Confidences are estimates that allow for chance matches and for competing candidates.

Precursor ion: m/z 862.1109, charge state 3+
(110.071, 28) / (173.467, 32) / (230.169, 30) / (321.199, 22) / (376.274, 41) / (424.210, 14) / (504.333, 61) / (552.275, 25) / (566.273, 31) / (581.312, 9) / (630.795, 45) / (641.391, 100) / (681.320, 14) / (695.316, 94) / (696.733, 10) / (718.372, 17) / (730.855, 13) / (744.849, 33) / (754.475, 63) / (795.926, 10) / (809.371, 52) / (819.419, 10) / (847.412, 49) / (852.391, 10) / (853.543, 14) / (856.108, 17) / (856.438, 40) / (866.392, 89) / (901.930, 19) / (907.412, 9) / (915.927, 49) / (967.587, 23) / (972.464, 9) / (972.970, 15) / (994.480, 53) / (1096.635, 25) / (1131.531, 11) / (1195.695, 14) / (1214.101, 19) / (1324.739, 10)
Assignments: y1 +K(tmt) at 376.274; y2 +Q at 504.333; y3 +H at 641.391; y3²⁺ at 321.199; y4 +I at 754.475; y5 +V at 853.543; y6 +N at 967.587; y7 +E at 1096.635; y8 +V at 1195.695; y9 +E at 1324.739; y11²⁺ +HE at 795.926; b3 +(tmt)-YTS at 581.312; b4 +H at 718.372; b5 +E at 847.412; b5²⁺ at 424.210; b6 +F at 994.480; b7 +H at 1131.531; b7²⁺ at 566.273; b8²⁺ +E at 630.795; b9²⁺ +E at 695.316; b10²⁺ +V at 744.849; b11²⁺ +E at 809.371; b12²⁺ +N at 866.392; b13²⁺ +V at 915.927; b14²⁺ +I at 972.464; b13-NH3²⁺ at 907.412; a5 at 819.419; prec-H2O³⁺ at 856.108; prec-NH3³⁺ at 856.438; immonium H at 110.071; tag ion at 230.169; b14²⁺ 13C at 972.970
Peptide call: (tmt)-YTSHEFHEEVENVIHQK(tmt)
Est. probability: 0.99
Also possible: none
Modifications: a TMT 6/10/11-plex tag on the N-terminus and a TMT 6/10/11-plex tag on K17
Calculated monoisotopic mass: 2583.3123 Da
Precursor mass error: -0.6 ppm
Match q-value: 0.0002
Source protein: Cytochrome b-c1 complex subunit 2, mitochondrial (CTHT_0007240, G0RYM7)
Protein positions: 145-161
Neutral mass: 2583.311 Da
Order taken from the database: Y1-S3

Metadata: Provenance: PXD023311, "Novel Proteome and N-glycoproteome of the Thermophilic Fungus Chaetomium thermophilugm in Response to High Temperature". Organism: Thermochaetoides thermophila. Experimental condition: strain: CGMCC 3.17990; material: mycelium; medium: CCM medium; time: 3 days growth; temperature: 30, 50 and 55 °C mixed in one TMT set; fraction: 10. Proteolysis was carried out with trypsin. Instrument and fragmentation method: Q Exactive Plus, HCD.